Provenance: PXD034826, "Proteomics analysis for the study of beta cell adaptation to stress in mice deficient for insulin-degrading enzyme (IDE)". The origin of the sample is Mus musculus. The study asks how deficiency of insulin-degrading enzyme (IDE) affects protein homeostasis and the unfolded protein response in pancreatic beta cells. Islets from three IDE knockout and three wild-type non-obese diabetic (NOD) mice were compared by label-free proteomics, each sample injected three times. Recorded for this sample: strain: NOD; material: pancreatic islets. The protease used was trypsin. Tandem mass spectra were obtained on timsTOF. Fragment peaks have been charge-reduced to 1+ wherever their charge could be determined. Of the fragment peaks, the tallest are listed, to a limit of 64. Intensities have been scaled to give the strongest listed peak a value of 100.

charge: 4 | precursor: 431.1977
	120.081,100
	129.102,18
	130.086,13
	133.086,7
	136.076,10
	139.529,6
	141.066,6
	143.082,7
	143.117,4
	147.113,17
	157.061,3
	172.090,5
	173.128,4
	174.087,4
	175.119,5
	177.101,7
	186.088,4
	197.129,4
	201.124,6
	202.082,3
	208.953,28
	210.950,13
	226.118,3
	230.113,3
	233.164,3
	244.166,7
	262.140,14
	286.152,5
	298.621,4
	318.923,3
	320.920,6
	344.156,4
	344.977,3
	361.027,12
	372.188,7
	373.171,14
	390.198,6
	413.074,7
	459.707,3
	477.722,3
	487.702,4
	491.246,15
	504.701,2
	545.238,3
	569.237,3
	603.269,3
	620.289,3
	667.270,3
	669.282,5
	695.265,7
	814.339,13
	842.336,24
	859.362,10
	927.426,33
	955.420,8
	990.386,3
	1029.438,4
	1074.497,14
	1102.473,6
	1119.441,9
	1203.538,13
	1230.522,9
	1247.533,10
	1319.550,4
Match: AANSLEAFIFETQDK, carrying a calcium ion in place of two protons (+37.947 Da) at an undetermined site [90%]
Protein match: Hypoxia up-regulated protein 1 (Hyou1, Q9JKR6)
Labelled peaks:
	120.081,100 (imm F)
	129.102,18 (y1-H2O)
	130.086,13 (y1-NH3)
	133.086,7 (?)
	136.076,10 (?)
	139.529,6 (?)
	141.066,6 (?)
	143.082,7 (b2)
	143.117,4 (?)
	147.113,17 (y1)
	157.061,3 (?)
	172.090,5 (?)
	173.128,4 (internal SL-CO)
	174.087,4 (internal NS-CO)
	175.119,5 (?)
	177.101,7 (?)
	186.088,4 (internal AN)
	197.129,4 (?)
	201.124,6 (internal SL)
	202.082,3 (internal NS)
	208.953,28 (?)
	210.950,13 (?)
	226.118,3 (?)
	230.113,3 (internal TQ)
	233.164,3 (?)
	244.166,7 (?)
	262.140,14 (y2)
	286.152,5 (?)
	298.621,4 (?)
	318.923,3 (?)
	320.920,6 (?)
	344.156,4 (b4)
	344.977,3 (?)
	361.027,12 (?)
	372.188,7 (y3-H2O)
	373.171,14 (y3-NH3)
	390.198,6 (y3)
	413.074,7 (?)
	459.707,3 (?)
	477.722,3 (?)
	487.702,4 (?)
	491.246,15 (y4)
	504.701,2 (?)
	545.238,3 (?)
	569.237,3 (?)
	603.269,3 (?)
	620.289,3 (y5)
	667.270,3 (a7)
	669.282,5 (?)
	695.265,7 (b7)
	814.339,13 (a8)
	842.336,24 (b8)
	859.362,10 (?)
	927.426,33 (a9)
	955.420,8 (b9)
	990.386,3 (?)
	1029.438,4 (?)
	1074.497,14 (?)
	1102.473,6 (?)
	1119.441,9 (?)
	1203.538,13 (?)
	1230.522,9 (?)
	1247.533,10 (y10-H2O)
	1319.550,4 (?)